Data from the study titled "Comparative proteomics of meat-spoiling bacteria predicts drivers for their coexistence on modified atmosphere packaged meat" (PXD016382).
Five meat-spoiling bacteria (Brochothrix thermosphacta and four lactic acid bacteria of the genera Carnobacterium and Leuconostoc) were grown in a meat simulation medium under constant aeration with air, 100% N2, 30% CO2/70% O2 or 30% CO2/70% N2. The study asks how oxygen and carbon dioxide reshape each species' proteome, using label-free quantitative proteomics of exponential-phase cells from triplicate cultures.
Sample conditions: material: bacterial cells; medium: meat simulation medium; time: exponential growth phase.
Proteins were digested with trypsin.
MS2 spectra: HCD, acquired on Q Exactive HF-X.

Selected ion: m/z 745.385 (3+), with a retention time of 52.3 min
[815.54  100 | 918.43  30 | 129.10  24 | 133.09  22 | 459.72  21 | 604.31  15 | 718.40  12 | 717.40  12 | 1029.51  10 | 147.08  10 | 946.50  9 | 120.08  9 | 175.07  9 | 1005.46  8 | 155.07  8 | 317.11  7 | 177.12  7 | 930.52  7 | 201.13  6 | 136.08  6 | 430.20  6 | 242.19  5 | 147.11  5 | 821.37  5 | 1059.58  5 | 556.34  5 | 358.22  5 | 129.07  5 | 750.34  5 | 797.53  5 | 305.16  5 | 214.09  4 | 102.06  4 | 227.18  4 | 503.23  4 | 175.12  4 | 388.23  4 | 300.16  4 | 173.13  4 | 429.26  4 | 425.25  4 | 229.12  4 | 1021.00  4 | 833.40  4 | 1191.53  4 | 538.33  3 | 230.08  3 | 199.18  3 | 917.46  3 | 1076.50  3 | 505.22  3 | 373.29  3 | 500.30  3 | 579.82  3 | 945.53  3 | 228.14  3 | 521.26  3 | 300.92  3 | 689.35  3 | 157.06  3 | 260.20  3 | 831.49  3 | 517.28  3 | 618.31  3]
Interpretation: IKPEMFIALDASPANDTTGDK (high, 99%)
Modified residues: none
Chemical formula: C97H156N24O34S
Calculated mass: 2233.0936 Da
Matched intensity: 31%
Bonds covered: 10 of 20
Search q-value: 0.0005
Neutral mass: 2233.133 Da
Termini: one end was not made by the enzyme
Stretches of unproven order: I1-K2, P3-A8, N15-D16, T17-D20
Ions assigned:
[815.54  100 = n/a | 918.43  30 = y(9)+ | 129.10  24 = y(1)-H2O+ | 133.09  22 = n/a | 459.72  21 = y(9)++ | 604.31  15 = n/a | 718.40  12 = n/a | 717.40  12 = n/a | 1029.51  10 = n/a | 147.08  10 = n/a | 946.50  9 = n/a | 120.08  9 = Imm-F | 175.07  9 = n/a | 1005.46  8 = y(10)+ | 155.07  8 = n/a | 317.11  7 = n/a | 177.12  7 = n/a | 930.52  7 = b(8)+ | 201.13  6 = n/a | 136.08  6 = n/a | 430.20  6 = n/a | 242.19  5 = b(2)+ | 147.11  5 = y(1)+ | 821.37  5 = y(8)+ | 1059.58  5 = n/a | 556.34  5 = n/a | 358.22  5 = n/a | 129.07  5 = n/a | 750.34  5 = y(7)+ | 797.53  5 = n/a | 305.16  5 = n/a | 214.09  4 = n/a | 102.06  4 = Imm-E | 227.18  4 = n/a | 503.23  4 = y(10)++ | 175.12  4 = n/a | 388.23  4 = n/a | 300.16  4 = ALD internal | 173.13  4 = n/a | 429.26  4 = n/a | 425.25  4 = n/a | 229.12  4 = n/a | 1021.00  4 = n/a | 833.40  4 = n/a | 1191.53  4 = y(12)+ | 538.33  3 = n/a | 230.08  3 = n/a | 199.18  3 = n/a | 917.46  3 = n/a | 1076.50  3 = y(11)+ | 505.22  3 = PEMF internal | 373.29  3 = n/a | 500.30  3 = n/a | 579.82  3 = b(10)++ | 945.53  3 = n/a | 228.14  3 = n/a | 521.26  3 = y(5)+ | 300.92  3 = n/a | 689.35  3 = PEMFIA internal | 157.06  3 = n/a | 260.20  3 = n/a | 831.49  3 = n/a | 517.28  3 = n/a | 618.31  3 = PEMFI internal]